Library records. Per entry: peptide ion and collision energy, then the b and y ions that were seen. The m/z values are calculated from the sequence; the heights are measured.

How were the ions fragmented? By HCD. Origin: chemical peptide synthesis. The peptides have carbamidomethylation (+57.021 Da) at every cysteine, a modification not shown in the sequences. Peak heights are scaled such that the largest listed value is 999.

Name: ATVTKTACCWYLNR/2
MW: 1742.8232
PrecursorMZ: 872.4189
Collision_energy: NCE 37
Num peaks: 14
173.092 200 b2
175.119 420 y1
289.162 130 y2
373.208 130 b4
402.246 80 y3
565.309 130 y4
602.351 60 b6
751.389 100 y5
911.419 180 y6
1071.450 330 y7
1142.487 509 y8
1243.535 999 y9
1371.630 240 y10
1472.677 280 y11

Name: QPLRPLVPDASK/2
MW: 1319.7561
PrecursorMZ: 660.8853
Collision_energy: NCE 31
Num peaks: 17
147.113 330 y1
234.145 549 y2
305.182 629 y3
420.209 20 y4
495.304 20 b4
517.262 999 y5
587.833 110 b11^2
596.856 110 y11^2
616.330 70 y6
705.441 50 b6
804.509 589 b7
826.467 150 y8
982.568 30 y9
1016.589 519 b9
1087.626 220 b10
1095.652 90 y10
1174.658 140 b11

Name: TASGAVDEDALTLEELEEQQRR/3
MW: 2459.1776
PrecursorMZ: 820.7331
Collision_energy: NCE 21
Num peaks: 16
173.092 468 b2
260.124 149 b3
317.146 42 b4
388.183 234 b5
487.251 170 b6
602.278 42 b7
715.865 42 y11^2
772.407 64 y12^2
807.926 85 y13^2
865.439 128 y14^2
929.961 191 y15^2
987.474 999 y16^2
1037.008 701 y17^2
1072.527 170 y18^2
1101.038 319 y19^2
1144.554 680 y20^2

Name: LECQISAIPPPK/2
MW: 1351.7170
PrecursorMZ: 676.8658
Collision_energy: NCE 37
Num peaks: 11
147.113 40 y1
243.134 100 b2
244.166 180 y2
341.218 440 y3
403.165 60 b3
438.271 999 y4
531.223 30 b4
551.355 20 y5
709.424 70 y7
802.376 10 b7
822.508 30 y8

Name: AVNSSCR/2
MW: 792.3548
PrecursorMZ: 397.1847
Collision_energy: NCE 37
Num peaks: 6
171.113 210 b2
175.119 519 y1
335.150 110 y2
422.182 160 y3
509.214 320 y4
623.257 999 y5

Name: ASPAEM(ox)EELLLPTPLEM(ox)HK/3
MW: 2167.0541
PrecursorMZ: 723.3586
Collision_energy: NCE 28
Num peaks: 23
159.076 100 b2
327.166 20 b4
385.697 230 y6^2
431.207 20 y3
436.221 40 y7^2
456.209 20 b5
484.747 579 y8^2
541.289 140 y9^2
560.250 30 y4
673.334 20 y5
770.387 480 y6
856.934 20 y14^2
861.329 60 b8
871.434 110 y7
921.455 20 y15^2
956.973 20 y16^2
968.487 999 y8
974.414 190 b9
1005.500 140 y17^2
1081.571 80 y9
1087.498 180 b10
1194.655 20 y10
1200.582 40 b11

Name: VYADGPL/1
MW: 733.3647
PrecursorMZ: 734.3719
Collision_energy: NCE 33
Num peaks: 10
229.155 999 y2
263.139 380 b2
286.176 430 y3
334.176 80 b3
401.203 90 y4
449.203 60 b4
472.240 80 y5
506.225 60 b5
603.277 20 b6
635.304 40 y6

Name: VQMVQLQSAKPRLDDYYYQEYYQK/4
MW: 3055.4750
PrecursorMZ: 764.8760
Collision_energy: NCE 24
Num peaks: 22
147.113 34 y1
228.134 689 b2
275.171 34 y2
359.175 172 b3
438.235 69 y3
511.235 69 y7^2
601.298 103 y4
730.341 172 y5
744.020 69 y17^3
824.401 69 y19^3
858.399 172 y6
867.087 103 y20^3
900.110 207 y21^3
936.985 138 b16^2
943.790 999 y22^3
972.444 69 y14^2
986.476 138 y23^3
1018.517 138 b17^2
1021.463 103 y7
1115.526 103 y17^2
1179.556 69 y18^2
1236.098 34 y19^2

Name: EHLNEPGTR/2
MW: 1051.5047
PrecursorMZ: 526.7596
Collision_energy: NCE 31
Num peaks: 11
175.119 60 y1
267.109 659 b2
333.188 20 y3
380.193 230 b3
430.241 689 y4
462.238 310 y8^2
494.236 40 b4
559.283 180 y5
623.278 50 b5
673.326 779 y6
786.410 999 y7

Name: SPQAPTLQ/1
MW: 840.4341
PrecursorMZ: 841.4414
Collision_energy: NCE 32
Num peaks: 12
147.076 100 y1
185.092 30 b2
260.160 310 y2
313.151 150 b3
361.208 40 y3
384.188 400 b4
458.261 999 y4
481.241 30 b5
529.298 210 y5
582.288 50 b6
695.372 100 b7
754.409 30 y7

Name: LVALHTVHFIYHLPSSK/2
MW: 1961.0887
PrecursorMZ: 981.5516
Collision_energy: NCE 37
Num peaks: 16
213.160 470 b2
234.145 400 y2
284.197 450 b3
321.177 210 y3
418.230 999 y4
436.261 140 b8^2
509.795 100 b9^2
531.314 130 y5
534.340 130 b5
635.388 150 b6
734.456 150 b7
783.415 90 y13^2
871.515 290 b8
1018.583 240 b9
1131.667 180 b10
1294.731 120 b11